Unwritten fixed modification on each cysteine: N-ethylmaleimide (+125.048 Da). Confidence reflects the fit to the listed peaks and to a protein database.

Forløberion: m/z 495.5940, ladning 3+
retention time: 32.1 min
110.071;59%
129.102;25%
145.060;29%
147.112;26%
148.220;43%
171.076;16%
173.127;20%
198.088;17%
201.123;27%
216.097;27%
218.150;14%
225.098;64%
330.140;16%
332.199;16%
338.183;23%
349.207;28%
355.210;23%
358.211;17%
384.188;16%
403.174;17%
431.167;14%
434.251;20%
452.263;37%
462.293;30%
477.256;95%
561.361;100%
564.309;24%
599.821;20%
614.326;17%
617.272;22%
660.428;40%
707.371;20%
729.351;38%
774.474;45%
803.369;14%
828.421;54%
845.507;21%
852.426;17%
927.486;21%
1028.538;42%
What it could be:
#1 AGSAAVTVVDSHSGVK (confident, 99%)
Formula: C62H105N19O23
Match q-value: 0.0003
Precursor neutral mass: 1483.760 Da
What each peak is: [(147.112, "y1+"), (614.326, "y6+"), (729.351, "y7+"), (828.421, "y8+"), (927.486, "y9+"), (1028.538, "y10+"), (564.309, "y11++"), (599.821, "y12++"), (707.371, "y15++"), (216.097, "b3+"), (129.102, "y1-H2O+"), (198.088, "b3-H2O+"), (110.071, "imm(H)")]

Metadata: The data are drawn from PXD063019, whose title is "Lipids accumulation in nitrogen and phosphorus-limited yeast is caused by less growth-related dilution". Species in the dataset: Yarrowia lipolytica and Rhodotorula toruloides. Sample details: strain: IFO0880; material: cells; method: label-free data-dependent acquisition, Orbitrap Fusion Lumos. The peptides come from proteins digested with trypsin. Acquired with HCD fragmentation.